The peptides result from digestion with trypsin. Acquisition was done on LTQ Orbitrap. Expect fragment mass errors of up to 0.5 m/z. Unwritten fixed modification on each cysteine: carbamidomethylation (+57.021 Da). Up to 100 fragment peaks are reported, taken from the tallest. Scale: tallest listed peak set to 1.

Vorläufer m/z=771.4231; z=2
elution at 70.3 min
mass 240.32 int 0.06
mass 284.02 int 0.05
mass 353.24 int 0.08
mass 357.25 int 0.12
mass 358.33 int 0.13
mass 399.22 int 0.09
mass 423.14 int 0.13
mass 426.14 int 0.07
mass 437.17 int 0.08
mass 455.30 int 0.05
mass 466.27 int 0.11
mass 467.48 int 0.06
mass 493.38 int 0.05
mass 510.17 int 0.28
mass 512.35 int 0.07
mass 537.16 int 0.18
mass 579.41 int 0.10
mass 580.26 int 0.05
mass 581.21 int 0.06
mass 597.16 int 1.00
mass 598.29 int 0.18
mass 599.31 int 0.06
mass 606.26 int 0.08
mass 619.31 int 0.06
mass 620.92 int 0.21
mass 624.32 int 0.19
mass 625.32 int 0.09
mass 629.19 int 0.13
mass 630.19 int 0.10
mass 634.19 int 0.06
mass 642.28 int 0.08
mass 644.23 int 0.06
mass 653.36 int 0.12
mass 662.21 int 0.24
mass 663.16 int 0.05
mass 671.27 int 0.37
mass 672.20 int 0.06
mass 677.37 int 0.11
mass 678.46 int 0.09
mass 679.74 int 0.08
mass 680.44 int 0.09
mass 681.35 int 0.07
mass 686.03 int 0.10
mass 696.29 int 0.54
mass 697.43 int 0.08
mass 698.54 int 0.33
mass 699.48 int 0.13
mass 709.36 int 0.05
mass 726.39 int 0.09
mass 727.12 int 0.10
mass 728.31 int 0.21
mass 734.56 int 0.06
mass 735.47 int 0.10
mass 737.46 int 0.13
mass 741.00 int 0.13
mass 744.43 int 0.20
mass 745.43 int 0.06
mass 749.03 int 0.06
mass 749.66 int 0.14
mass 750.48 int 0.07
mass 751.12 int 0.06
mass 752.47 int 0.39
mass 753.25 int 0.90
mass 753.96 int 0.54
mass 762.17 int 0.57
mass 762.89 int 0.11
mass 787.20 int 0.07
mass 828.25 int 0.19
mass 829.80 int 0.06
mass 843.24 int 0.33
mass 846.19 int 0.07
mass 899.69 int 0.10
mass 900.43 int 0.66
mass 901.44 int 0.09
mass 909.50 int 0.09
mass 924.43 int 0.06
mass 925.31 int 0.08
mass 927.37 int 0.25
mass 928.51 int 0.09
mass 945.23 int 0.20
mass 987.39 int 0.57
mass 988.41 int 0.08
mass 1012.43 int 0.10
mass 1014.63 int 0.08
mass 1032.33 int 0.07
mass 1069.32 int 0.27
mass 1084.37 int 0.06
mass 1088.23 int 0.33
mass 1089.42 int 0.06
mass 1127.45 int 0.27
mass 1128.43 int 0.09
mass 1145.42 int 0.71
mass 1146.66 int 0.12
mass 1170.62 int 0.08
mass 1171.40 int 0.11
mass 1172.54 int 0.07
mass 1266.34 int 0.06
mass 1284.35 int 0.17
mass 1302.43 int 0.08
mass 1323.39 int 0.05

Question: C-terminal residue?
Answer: That is arginine (R).

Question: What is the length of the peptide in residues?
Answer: Number of residues: 15.

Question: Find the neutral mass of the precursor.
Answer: 1540.832 Da, calculated as (m/z − 1.00728) × 2.

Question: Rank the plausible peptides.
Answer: LGLLGTSGFVSSNQR(+6)
Certainty: 0.99

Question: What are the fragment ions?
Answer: 597.16 [y5], 1145.42 [y11], 900.43 [y8], 762.17 [precursor-H2O++], 987.39 [y9], 696.29 [y6], 1088.23 [y10], 843.24 [y7], 510.17 [y4], 1127.45 [y11-H2O], 927.37 [b10-H2O], 624.32 [b7-H2O], 828.25 [b9-H2O], 537.16 [b6-H2O], 598.29 [y5 M+1], 423.14 [y3], 928.51 [b10-H2O M+1], 901.44 [y8 M+1], 625.32 [b7-H2O M+1], 642.28 [b7], 988.41 [y9 M+1], 697.43 [y6 M+1], 426.14 [a5], 1032.33 [b11], 1089.42 [y10 M+1], 284.02 [b3]

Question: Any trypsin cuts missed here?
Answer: None.

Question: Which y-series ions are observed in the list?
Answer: y3, y4, y5, y6, y7, y8, y9, y10 and y11.

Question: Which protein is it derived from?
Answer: Protein Smaug homolog 1 (Samd4a, Q8CBY1), residues 604 to 618 (other genes whose proteins hold it: 1).